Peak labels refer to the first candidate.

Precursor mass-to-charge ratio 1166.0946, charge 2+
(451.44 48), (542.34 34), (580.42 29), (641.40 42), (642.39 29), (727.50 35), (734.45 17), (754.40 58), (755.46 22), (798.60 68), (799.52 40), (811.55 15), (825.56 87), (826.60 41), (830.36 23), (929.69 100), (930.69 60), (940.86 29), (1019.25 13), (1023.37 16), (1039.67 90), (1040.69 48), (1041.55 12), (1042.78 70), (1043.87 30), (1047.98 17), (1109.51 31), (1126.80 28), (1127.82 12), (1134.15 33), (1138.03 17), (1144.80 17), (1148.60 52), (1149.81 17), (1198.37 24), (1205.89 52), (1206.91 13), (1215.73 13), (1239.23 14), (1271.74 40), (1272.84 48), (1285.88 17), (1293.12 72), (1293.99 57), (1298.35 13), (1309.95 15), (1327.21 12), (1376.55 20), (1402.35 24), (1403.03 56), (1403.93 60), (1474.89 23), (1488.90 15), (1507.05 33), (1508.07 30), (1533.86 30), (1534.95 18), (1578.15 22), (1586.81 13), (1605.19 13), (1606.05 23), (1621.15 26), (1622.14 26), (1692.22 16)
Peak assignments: 929.69: y5, 1039.67: b10, 825.56: b8, 1042.78: y6, 798.60: y4, 930.69: y5 13C, 1403.93: b13 13C, 754.40: b7, 1403.03: b13, 1205.89: y7, 451.44: y1, 1040.69: b10 13C, 641.40: b6, 826.60: b8 13C, 1271.74: b12-H2O, 799.52: y4 13C, 727.50: y3, 542.34: b5, 1507.05: y10, 1043.87: y6 13C, 1533.86: b14, 1508.07: y10 13C, 580.42: y2, 1126.80: b11, 755.46: b7 13C, 1578.15: y11, 1534.95: b14 13C, 1488.90: y10-H2O, 1206.91: y7 13C, 1586.81: b15-H2O, 1127.82: b11 13C
Hits:
  [Acetyl]-ADLEAVLADVSYLMAM[Oxidation]EK[TMTpro] (near certain, 99%)
Elemental formula: C96[13C]7H168N20[15N]2O34S2
Calculated monoisotopic mass: 2330.1710 Da
Intensity explained: 62%
Order not shown by the fragments: A1-A5, D9-V10

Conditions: The sample is from Homo sapiens. Human cancer cells treated with alkynylated stereoprobes; labelled proteins enriched and analysed by multiplexed chemoproteomic LC-MS/MS on Orbitrap Fusion/Eclipse. Proteins were cut into peptides with trypsin. The fragmentation method was CID. Fragment tolerance: 0.5 m/z.